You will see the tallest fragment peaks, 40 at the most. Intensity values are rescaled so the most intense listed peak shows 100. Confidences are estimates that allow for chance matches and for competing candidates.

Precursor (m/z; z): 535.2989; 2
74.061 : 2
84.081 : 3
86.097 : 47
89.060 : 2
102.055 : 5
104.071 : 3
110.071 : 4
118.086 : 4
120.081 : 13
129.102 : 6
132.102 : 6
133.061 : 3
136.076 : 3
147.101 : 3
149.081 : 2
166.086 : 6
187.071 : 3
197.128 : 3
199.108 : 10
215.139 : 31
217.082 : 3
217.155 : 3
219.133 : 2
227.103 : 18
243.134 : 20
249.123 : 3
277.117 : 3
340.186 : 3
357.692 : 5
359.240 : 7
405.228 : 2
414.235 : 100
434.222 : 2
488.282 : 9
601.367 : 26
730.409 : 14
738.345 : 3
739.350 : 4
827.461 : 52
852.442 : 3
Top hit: LEPELEARL [confident, 99%]
Mass error: +1.6 ppm
Intensity explained: 79%
Bond coverage: 6 of 8
Observed mass: 1068.583 Da
Order taken from the database: L1-E2, A7-R8
Peak assignments: 414.235 (y7^2) | 827.461 (y7) | 86.097 (Imm-L/I) | 215.139 (a2) | 601.367 (y5) | 243.134 (b2) | 227.103 (int EP) | 730.409 (y6) | 199.108 (int EP-CO) | 488.282 (y4) | 359.240 (y3) | 132.102 (y1) | 102.055 (Imm-E) | 340.186 (b3) | 405.228 (y7-H2O^2)

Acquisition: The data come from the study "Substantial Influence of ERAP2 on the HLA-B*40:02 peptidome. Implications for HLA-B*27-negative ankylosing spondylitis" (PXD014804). The sample analysed here came from Homo sapiens. Recorded for this sample: strain: HMy2.C1R transfected with HLA-B*40:02; material: B lymphoblastoid cells; extract: HLA class I-bound peptides (W6/32 immunoaffinity, acid elution). No enzymatic digestion preceded the measurement of these peptides. Fragment spectra were generated by HCD and measured on Q Exactive.